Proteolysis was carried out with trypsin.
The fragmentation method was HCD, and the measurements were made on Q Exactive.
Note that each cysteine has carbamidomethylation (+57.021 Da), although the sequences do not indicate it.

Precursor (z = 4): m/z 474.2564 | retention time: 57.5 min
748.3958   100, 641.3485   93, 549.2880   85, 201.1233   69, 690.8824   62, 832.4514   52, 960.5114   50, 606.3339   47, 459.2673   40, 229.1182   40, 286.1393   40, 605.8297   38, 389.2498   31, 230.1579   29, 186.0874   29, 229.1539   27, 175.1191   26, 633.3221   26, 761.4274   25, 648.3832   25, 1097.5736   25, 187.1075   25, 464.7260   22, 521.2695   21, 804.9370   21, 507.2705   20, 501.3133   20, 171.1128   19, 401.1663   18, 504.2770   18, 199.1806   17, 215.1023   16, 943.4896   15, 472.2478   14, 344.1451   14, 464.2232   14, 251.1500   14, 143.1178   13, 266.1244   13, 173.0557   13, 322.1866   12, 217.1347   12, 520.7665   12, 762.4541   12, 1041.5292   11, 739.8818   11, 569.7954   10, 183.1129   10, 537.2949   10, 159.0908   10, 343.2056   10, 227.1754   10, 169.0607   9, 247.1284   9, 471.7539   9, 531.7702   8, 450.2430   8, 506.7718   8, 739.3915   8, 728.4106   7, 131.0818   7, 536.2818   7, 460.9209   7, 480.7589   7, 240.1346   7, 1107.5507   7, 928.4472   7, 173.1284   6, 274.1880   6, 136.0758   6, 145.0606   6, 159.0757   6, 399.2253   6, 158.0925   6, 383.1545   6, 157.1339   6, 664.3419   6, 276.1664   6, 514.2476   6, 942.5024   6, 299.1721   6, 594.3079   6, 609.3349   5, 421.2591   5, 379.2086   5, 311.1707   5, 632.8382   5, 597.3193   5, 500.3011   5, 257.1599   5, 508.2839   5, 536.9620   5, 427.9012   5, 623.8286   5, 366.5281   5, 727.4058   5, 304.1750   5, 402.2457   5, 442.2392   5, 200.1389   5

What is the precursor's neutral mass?
1892.996 Da, the result of (m/z minus 1.00728) times 4.

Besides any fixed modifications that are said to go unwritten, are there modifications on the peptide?
Negative.

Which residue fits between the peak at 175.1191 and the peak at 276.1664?
The spacing comes out at 101.0473. That corresponds to threonine (T), residue mass 101.0477.

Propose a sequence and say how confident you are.
LGDLDVALHQAKEDLTR
Assignment confidence: 99%
Close rivals: nothing close

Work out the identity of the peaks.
{"a2": 143.1178, "int. GD-CO": 145.0606, "y1-NH3": 158.0925, "b2": 171.1128, "int. GD": 173.0557, "y1": 175.1191, "int. DV-CO": 187.1075, "int. AK": 200.1389, "int. DL-CO": 201.1233, "int. DV": 215.1023, "int. DL": 229.1182, "int. LH": 251.1500, "int. HQ": 266.1244, "y2": 276.1664, "b3": 286.1393, "int. ALH": 322.1866, "int. DLD": 344.1451, "y9³⁺": 366.5281, "int. LHQ": 379.2086, "y3": 389.2498, "b4": 399.2253, "int. GDLD": 401.1663, "y11³⁺": 427.9012, "int. ALHQ": 450.2430, "y12³⁺": 460.9209, "y8-H2O²⁺": 471.7539, "y8-NH3²⁺": 472.2478, "y8²⁺": 480.7589, "y4": 504.2770, "b5": 514.2476, "y14³⁺": 536.9620, "y9²⁺": 549.2880, "y16³⁺": 594.3079, "y10-NH3²⁺": 597.3193, "y10²⁺": 605.8297, "y10²⁺ iso1": 606.3339, "y11-NH3²⁺": 632.8382, "y5": 633.3221, "y11²⁺": 641.3485, "y12²⁺": 690.8824, "y13-H2O²⁺": 739.3915, "y13-NH3²⁺": 739.8818, "y13²⁺": 748.3958, "y14²⁺": 804.9370, "y7": 832.4514, "y8-H2O": 942.5024, "y8-NH3": 943.4896, "y8": 960.5114, "y9": 1097.5736}

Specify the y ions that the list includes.
y1, y2, y3, y4, y5, y7, y8, y9, y10, y11, y12, y13, y14 and y16.

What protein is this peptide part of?
Keratin, type II cytoskeletal 79 (KRT79, Q5XKE5), residues 408 to 424.

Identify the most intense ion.
m/z 748.3958 = y13²⁺; the last 13 residues (DVALHQAKEDLTR), charge 2+.

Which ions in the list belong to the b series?
b2, b3, b4 and b5.